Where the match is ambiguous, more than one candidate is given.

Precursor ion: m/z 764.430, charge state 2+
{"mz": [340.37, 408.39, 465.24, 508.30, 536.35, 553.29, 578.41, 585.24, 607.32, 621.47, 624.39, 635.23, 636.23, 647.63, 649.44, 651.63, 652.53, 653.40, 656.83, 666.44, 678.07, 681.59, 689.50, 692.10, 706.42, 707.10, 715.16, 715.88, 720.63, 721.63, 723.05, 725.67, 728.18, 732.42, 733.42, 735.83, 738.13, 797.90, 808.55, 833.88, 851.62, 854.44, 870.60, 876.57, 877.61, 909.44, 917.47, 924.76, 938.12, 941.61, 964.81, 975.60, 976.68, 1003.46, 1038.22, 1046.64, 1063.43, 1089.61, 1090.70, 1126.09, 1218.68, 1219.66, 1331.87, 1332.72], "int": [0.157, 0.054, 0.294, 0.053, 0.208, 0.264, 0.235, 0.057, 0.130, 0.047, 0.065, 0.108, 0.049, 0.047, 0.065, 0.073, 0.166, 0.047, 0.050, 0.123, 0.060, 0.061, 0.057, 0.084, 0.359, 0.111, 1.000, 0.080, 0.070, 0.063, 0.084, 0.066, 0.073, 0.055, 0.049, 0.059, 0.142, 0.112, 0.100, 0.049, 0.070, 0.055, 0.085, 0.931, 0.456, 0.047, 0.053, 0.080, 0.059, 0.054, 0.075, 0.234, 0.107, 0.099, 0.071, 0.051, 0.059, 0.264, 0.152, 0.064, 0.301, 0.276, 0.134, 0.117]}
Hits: {"VPIENVLGQIGGGFK": 0.98}
Modifications: none | Monoisotopic mass: 1526.8457 Da | Matched intensity: 67% | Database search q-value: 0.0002 | Measured neutral mass: 1526.845 Da
Identified fragments: 408.39: y4, 465.24: y5, 536.35: b5-NH3, 553.29: b5, 578.41: y6, 624.39: a6, 635.23: b6-NH3, 636.23: b6-NH3 isotope, 652.53: b6, 653.40: b6 isotope, 666.44: y13 2+, 706.42: y7, 715.16: y14 2+, 876.57: y9, 877.61: y9 isotope, 975.60: y10, 976.68: y10 isotope, 1046.64: b10-NH3, 1089.61: y11, 1090.70: y11 isotope, 1218.68: y12, 1219.66: y12 isotope, 1331.87: y13, 1332.72: y13 isotope

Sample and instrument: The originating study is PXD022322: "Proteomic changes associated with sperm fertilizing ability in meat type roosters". Sampled organism(s): Gallus gallus. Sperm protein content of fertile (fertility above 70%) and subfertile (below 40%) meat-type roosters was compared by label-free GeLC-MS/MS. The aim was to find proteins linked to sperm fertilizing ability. Peptides were produced with trypsin as the protease. The experiment used LTQ Orbitrap Velos as its mass spectrometer. MS2 resolution: low (0.5 m/z tolerance).